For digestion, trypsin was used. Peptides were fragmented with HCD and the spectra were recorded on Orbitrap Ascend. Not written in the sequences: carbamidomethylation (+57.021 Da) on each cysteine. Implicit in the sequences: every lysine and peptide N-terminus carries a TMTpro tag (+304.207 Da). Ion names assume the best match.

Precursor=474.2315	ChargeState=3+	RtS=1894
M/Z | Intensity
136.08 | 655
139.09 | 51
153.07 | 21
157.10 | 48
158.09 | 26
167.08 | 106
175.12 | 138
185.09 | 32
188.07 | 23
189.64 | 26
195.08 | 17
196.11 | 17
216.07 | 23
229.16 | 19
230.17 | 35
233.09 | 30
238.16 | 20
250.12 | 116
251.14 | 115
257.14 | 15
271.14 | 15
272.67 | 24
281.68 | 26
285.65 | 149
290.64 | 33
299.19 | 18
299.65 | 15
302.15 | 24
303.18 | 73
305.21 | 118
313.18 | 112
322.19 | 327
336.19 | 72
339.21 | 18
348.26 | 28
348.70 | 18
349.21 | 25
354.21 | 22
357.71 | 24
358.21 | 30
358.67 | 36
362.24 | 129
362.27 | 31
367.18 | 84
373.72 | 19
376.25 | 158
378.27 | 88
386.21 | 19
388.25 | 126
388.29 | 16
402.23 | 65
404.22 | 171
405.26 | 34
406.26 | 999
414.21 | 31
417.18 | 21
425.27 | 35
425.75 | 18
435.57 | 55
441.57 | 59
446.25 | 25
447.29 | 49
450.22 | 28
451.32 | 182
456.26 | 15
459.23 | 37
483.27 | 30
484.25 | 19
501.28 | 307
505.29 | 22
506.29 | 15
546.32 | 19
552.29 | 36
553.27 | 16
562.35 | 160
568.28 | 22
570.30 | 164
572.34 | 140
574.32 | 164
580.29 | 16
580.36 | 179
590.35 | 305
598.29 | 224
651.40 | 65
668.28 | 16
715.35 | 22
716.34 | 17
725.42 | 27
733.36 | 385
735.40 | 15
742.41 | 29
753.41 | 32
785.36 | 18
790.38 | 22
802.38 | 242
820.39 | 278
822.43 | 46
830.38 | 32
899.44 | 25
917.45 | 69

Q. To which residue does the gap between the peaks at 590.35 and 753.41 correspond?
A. Taking the difference yields 163.06, in agreement with tyrosine (Y), residue mass 163.06.

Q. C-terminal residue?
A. That is arginine (R).

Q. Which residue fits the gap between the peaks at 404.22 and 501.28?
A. Peak-to-peak difference 97.06; matches proline (P), residue mass 97.05.

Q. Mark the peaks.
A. 175.12 y1, 303.18 y2, 404.22 y3, 501.28 y4, 251.14 y4^2+, 668.28 y5, 406.26 b1, 590.35 b3, 753.41 b4, 158.09 y1-17, 386.21 y3-18, 483.27 y4-18, 484.25 y4-17, 570.30 y5-98, 285.65 y5-98^2+, 733.36 y6-98, 367.18 y6-98^2+, 820.39 y7-98, 917.45 y8-98, 459.23 y8-98^2+, 572.34 b3-18, 735.40 b4-18, 822.43 b5-98, 378.27 a1, 562.35 a3, 725.42 a4, 441.57 prec-98^3+, 157.10 int PS-28, 167.08 int PS-18, 185.09 int PS, 136.08 imm(Y), 305.21 intact tag

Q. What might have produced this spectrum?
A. TPSYS(ph)PTQR 99%